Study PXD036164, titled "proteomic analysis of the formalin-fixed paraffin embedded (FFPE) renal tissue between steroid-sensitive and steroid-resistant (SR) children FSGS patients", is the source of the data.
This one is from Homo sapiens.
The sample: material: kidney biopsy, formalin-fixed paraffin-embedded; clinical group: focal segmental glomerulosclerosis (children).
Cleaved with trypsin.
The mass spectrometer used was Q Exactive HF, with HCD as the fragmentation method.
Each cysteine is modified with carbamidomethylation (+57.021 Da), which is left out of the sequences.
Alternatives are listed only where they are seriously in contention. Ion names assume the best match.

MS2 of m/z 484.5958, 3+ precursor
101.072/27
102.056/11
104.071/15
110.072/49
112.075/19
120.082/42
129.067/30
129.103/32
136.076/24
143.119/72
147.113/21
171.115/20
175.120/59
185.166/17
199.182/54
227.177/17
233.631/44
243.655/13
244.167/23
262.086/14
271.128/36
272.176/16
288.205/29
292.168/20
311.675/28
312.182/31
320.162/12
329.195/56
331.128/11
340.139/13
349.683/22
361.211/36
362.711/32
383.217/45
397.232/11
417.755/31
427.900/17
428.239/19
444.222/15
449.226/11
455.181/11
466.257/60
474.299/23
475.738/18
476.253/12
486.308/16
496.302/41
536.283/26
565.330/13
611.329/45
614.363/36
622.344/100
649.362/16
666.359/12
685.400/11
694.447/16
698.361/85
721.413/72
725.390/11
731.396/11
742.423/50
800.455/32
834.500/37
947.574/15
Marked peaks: 101.072 -> a2, 110.072 -> H immonium, 129.067 -> b2, 175.120 -> y1, 233.631 -> y4^2, 272.176 -> y2, 311.675 -> y6^2, 329.195 -> y3, 361.211 -> y7^2, 417.755 -> y8^2, 449.226 -> y4-NH3, 466.257 -> y4, 474.299 -> y9^2, 565.330 -> y5, 622.344 -> y6, 666.359 -> b7-CH4SO, 721.413 -> y7, 834.500 -> y8, 947.574 -> y9
Likeliest peptide: AGNNM(ox)LLVGVHGPR isolated at M+1 - 0.90
Matched intensity: 39%; Cleavages seen: 10 of 13; Observed mass: 1450.766 Da (M+1 peak)